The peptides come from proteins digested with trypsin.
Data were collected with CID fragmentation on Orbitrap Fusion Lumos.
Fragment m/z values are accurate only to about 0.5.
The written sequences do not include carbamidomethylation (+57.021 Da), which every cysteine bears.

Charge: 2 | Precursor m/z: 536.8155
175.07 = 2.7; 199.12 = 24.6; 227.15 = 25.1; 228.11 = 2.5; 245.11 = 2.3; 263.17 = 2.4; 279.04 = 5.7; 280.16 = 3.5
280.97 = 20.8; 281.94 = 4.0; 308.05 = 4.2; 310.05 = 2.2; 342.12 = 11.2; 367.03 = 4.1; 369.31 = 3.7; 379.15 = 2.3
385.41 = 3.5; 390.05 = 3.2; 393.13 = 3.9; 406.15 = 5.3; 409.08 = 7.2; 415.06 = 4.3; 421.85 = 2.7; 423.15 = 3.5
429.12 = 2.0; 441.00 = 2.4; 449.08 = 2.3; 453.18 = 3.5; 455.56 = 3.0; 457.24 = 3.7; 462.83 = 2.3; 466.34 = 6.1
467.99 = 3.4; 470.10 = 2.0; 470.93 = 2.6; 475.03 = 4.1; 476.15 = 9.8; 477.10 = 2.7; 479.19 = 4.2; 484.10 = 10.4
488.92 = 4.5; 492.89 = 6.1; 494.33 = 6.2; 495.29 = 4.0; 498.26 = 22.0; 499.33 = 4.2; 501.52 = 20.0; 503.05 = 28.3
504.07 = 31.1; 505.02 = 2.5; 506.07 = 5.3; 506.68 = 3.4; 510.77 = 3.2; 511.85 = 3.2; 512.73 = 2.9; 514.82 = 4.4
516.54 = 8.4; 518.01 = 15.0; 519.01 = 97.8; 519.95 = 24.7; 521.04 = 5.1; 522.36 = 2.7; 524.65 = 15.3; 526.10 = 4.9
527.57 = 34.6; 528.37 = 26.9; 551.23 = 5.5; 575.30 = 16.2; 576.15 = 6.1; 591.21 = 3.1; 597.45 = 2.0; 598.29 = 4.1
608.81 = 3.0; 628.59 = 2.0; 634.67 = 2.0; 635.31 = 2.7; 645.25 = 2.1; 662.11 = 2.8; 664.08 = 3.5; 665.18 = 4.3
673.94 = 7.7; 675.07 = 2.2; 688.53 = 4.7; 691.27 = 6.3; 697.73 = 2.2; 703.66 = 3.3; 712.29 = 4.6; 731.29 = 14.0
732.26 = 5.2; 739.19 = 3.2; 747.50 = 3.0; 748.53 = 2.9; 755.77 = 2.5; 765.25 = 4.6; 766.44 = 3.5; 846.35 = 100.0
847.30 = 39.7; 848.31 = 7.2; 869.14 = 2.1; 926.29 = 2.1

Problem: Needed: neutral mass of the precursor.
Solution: It comes to 1071.616 Da, via (m/z − 1.00728) × 2.

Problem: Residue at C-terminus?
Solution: Lysine (K).

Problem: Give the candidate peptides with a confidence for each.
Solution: LIDGVVDLTK
Conf.: confident, 99%

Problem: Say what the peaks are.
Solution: 199.12 a2 | 227.15 b2 | 342.12 b3 | 476.15 y4 | 477.10 y4 isotope | 498.26 b5 | 499.33 b5 isotope | 527.57 p-H2O^2+ | 575.30 y5 | 576.15 y5 isotope | 712.29 b7 | 731.29 y7 | 732.26 y7 isotope | 846.35 y8 | 847.30 y8 isotope

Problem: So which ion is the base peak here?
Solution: The annotation at m/z 846.35 is y8, which stands for the last 8 residues (DGVVDLTK), charge 1+.

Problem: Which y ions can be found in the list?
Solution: y4, y5, y7 and y8.

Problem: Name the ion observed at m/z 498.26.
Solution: The ion b5 gives the peak at m/z 498.26; it corresponds to the first 5 residues (LIDGV), charge 1+.